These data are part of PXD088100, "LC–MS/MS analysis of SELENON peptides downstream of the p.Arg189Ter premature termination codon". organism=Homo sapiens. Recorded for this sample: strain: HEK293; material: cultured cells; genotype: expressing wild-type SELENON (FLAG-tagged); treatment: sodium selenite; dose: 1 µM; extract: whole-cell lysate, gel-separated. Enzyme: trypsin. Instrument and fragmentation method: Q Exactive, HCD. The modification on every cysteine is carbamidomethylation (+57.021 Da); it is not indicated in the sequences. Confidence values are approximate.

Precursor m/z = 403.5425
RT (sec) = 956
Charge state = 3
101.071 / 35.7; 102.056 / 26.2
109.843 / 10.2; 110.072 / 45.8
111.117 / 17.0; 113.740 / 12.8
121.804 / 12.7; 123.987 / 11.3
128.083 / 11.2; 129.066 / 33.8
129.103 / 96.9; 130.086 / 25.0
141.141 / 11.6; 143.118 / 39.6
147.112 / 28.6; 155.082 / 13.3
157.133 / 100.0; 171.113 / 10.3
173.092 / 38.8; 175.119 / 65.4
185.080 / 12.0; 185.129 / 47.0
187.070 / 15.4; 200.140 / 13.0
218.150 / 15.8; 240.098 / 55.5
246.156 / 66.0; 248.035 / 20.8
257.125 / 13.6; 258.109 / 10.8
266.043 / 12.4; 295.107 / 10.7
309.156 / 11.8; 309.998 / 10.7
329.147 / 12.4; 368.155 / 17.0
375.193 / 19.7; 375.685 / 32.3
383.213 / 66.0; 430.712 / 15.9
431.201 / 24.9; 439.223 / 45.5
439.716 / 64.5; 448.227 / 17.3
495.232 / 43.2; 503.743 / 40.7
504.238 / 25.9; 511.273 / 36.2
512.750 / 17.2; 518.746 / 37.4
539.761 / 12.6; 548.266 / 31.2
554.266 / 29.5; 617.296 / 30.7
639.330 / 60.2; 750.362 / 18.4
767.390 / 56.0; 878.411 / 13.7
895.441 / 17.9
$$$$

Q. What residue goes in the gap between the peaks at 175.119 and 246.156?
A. Observed 71.037, residue mass 71.037, matched to alanine (A).

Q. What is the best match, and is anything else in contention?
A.
#1 LAEQQQQHAR, 99%

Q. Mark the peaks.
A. 157.133 a2, 246.156 y2, 383.213 y3, 175.119 y1, 439.716 y7-NH3++, 639.330 y5, 767.390 y6, 240.098 internal EQ-H2O, 185.129 b2, 110.072 immonium H, 503.743 y8-H2O++, 511.273 y4, 101.071 immonium Q, 375.685 y6-NH3++, 548.266 y9++, 102.056 immonium E, 504.238 y8-NH3++, 750.362 y6-NH3, 895.441 y7, 448.227 y7++, 512.750 y8++, 878.411 y7-NH3, 257.125 internal QQ, 539.761 y9-NH3++, 329.147 internal AEQ, 258.109 internal EQ

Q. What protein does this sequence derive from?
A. Centrosomal protein of 72 kDa (CEP72, Q9P209), residues 488 to 497.

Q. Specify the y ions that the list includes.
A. y1, y2, y3, y4, y5, y6, y7, y8 and y9.

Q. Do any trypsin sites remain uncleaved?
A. None present.